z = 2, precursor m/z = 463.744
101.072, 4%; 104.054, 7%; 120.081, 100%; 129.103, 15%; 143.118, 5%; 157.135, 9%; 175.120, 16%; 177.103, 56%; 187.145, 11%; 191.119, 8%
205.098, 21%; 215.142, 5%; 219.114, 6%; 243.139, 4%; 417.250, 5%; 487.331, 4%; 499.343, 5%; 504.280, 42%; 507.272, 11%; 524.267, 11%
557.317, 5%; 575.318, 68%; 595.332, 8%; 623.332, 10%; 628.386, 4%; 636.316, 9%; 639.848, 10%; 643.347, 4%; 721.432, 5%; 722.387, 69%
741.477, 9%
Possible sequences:
1. GFFASLER, 0.99
Formula: C43H63N11O12 | Intensity explained: 72% | Protein match: 3'-5' exonuclease DinG (dinG, A0A8S0XBF6) | Residues: 182-189 | Precursor neutral mass: 925.473 Da
Identified fragments:
120.081  immonium F
175.120  y1
177.103  a2
191.119  internal-FA-CO
205.098  b2
219.114  internal-FA
417.250  y3
504.280  y4
575.318  y5
722.387  y6

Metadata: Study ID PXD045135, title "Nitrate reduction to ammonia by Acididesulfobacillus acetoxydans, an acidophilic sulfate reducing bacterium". Sampled organism(s): Acididesulfobacillus acetoxydans. Protease used: trypsin. Spectra were acquired by HCD fragmentation; the instrument was Orbitrap Exploris 480.